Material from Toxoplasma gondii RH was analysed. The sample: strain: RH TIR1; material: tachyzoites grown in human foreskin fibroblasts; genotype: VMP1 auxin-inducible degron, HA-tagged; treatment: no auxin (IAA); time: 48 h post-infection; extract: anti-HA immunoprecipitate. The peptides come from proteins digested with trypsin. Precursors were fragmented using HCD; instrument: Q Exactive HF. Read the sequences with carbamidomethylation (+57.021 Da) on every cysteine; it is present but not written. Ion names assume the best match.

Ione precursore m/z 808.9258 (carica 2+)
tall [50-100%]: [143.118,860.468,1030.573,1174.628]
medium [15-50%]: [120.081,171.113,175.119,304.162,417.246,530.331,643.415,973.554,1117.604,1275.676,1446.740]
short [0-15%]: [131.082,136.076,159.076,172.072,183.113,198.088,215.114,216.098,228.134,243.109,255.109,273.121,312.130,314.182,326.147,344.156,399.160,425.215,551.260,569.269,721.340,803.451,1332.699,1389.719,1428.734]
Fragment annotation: y_1 175.119, y_2 304.162, y_3 417.246, y_4 530.331, y_5 643.415, y_6 803.451, y_7 860.468, y_8 973.554, y_9 1030.573, y_10 1117.604, y_11 1174.628, y_12 1275.676, y_13 1332.699, y_14 1389.719, y_15 1446.740, b_2 171.113, b_3 228.134, y_15-18 1428.734, b_6-18 425.215, b_8-18 569.269, a_2 143.118, GT-28 internal 131.082, GT internal 159.076, GGG internal 172.072, GGT-18 internal 198.088, GGT internal 216.098, GGGT internal 273.121
Match: AVGGGTGSGLGCLLLER, confident
Modified residues: only the fixed ones; Elemental formula: C67H117N21O23S; Monoisotopic mass: 1615.8352 Da; Error: +1.1 ppm; Share of listed intensity explained: 85%; Backbone bonds with an ion: 15 of 16; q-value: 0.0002; Source protein: Tubulin alpha chain (P10873)